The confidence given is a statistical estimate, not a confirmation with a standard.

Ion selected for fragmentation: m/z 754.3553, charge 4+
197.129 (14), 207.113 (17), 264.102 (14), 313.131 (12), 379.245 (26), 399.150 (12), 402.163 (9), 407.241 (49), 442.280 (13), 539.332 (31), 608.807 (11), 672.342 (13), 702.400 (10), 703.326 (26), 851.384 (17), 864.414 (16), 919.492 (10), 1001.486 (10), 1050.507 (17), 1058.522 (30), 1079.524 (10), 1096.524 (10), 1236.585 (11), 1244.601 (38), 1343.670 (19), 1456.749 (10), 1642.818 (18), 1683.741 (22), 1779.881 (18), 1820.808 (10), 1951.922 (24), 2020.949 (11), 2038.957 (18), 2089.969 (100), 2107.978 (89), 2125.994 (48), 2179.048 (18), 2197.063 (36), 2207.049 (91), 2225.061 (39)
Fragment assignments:
y2 +MN 264.102
b4 407.241
b10 1058.522
b11 +W 1244.601
b12 +V 1343.670
b12^2 672.342
b13 +L 1456.749
b15 +GE 1642.818
b16 +H 1779.881
b18 +GD 1951.922
b19 +S 2038.957
b20 +S 2125.994
b21 +V 2225.061
b19-H2O 2020.949
b20-H2O 2107.978
b21-H2O 2207.049
a4 379.245
a21 2197.063
VP internal 197.129
ID: LGVHPLSC[Carbamidomethyl]HGWVLGEHGDSSVPVWSGMN (confidence 0.90)
Molecular formula: C133H196N38O39S2
Error: -1.4 ppm
Explained intensity: 61%
Bond coverage: 12 of 27
Protein: L-lactate dehydrogenase A chain (LDHA, P00338)
Location: 178-205
Protein's organism: Homo sapiens
Precursor neutral mass: 3013.392 Da

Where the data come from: The specimen is from Homo sapiens. Conditions of this sample: strain: SupT1; material: whole-cell lysate; dataset: whole-cell proteome. The enzyme used for digestion was trypsin. Instrument = Q Exactive. Fragment peaks have been charge-reduced to 1+ wherever their charge could be determined.